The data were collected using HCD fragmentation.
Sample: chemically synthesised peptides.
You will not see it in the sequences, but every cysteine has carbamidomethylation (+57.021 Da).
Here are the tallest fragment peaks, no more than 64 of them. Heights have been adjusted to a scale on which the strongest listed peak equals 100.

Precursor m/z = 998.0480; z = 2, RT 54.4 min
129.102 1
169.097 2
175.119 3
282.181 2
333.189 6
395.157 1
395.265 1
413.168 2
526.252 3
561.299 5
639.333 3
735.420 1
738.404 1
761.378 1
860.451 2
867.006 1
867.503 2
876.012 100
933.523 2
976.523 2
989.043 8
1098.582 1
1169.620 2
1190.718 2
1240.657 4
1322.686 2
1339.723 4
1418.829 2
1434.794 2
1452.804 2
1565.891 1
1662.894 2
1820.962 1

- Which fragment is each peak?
  876.012  y17++
989.043  p-H2O++
333.189  y3
561.299  y5
1240.657  y12-NH3
1339.723  y13-NH3
639.333  b6
175.119  y1
526.252  b5
282.181  int. PAL
1169.620  y11-NH3
1452.804  y14-NH3
413.168  b4
1434.794  b14
860.451  y8
933.523  y18++
867.503  y17-NH3++
1662.894  b16
169.097  int. PA
395.157  b4-H2O
1098.582  y10-NH3
395.265  int. PALL
867.006  y17-H2O++
738.404  b7
1820.962  b18
761.378  y7
1565.891  y15-NH3
735.420  y14++

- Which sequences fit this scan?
  1. EDPALLVAAVRVAEVETGR (0.99)